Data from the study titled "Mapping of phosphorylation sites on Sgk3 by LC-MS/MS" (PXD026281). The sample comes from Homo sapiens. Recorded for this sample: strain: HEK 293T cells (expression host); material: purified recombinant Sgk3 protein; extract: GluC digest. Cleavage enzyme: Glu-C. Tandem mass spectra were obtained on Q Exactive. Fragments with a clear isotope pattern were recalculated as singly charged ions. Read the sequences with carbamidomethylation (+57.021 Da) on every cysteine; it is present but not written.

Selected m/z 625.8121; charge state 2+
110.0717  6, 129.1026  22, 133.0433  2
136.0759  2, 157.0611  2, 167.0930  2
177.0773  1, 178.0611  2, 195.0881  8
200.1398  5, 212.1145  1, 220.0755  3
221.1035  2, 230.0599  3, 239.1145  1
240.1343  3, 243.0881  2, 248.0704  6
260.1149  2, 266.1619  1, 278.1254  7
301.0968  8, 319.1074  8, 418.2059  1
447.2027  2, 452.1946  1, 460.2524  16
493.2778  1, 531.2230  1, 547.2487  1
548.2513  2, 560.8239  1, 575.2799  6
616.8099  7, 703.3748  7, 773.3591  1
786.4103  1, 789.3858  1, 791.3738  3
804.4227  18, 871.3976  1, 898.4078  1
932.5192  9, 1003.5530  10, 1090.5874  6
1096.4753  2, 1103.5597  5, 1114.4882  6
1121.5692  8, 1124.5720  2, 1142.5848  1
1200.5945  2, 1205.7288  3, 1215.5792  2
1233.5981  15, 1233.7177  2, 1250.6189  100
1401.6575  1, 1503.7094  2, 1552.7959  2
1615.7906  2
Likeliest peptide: CSAKTKDGVRE [very strong, 99%]
Formula: C49H87N17O19S | Calculated monoisotopic mass: 1249.6085 Da | Error: +0.9 ppm | Backbone bonds with an ion: 8 of 10 | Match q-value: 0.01 | Protein match: Transforming protein RhoA (RHOA, P61586) | Protein's organism: Homo sapiens | Precursor neutral mass: 1249.610 Da
Annotated peaks: 460.25 [y4+] | 575.28 [y5+] | 703.37 [y6+] | 804.42 [y7+] | 932.52 [y8+] | 1003.55 [y9+] | 1090.59 [y10+] | 248.07 [b2+] | 319.11 [b3+] | 447.20 [b4+] | 548.25 [b5+] | 791.37 [b7+] | 1103.56 [b10+] | 786.41 [y7-H2O+] | 493.28 [y9-H2O++] | 230.06 [b2-H2O+] | 301.10 [b3-H2O+] | 531.22 [b5-NH3+] | 773.36 [b7-H2O+] | 133.04 [a1+] | 220.08 [a2+] | 616.81 [parent-H2O++] | 1250.62 [parent+]